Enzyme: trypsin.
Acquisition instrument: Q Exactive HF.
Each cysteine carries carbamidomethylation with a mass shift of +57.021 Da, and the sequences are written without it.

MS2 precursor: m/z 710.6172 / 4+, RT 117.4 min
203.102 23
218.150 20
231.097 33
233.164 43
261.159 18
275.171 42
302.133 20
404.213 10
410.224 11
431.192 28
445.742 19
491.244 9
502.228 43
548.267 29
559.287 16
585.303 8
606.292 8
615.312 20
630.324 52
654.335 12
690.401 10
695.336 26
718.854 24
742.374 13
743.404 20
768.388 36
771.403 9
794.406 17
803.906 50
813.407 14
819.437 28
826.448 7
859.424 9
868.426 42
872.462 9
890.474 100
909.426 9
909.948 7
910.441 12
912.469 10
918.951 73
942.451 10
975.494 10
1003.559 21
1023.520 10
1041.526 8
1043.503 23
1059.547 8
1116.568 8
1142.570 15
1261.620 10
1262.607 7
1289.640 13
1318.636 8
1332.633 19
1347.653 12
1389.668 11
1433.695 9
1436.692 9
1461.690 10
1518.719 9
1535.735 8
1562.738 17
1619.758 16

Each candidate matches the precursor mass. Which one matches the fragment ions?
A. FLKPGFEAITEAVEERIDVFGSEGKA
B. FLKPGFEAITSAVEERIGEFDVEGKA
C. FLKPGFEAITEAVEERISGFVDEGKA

Best fit: A

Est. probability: 0.99
Assignments:
ion	m/z
int. TE-CO	203.10
y2	218.15
int. TE	231.10
a2	233.16
b2	261.16
y3	275.17
int. TEA	302.13
y4	404.21
b7²⁺	410.22
int. PGFE	431.19
b8²⁺	445.74
y5	491.24
int. PGFEA	502.23
y6	548.27
int. PGFEAI	615.31
y12²⁺	654.34
b6	690.40
y7	695.34
y13²⁺	718.85
y14²⁺	768.39
y8	794.41
y15²⁺	803.91
b7	819.44
y16-H2O²⁺	859.42
y16²⁺	868.43
b8-H2O	872.46
b8	890.47
y9	909.43
y17-H2O²⁺	909.95
y17-NH3²⁺	910.44
y17²⁺	918.95
y18²⁺	975.49
b9	1003.56
b18²⁺	1023.52
y12-H2O	1289.64
y13	1436.69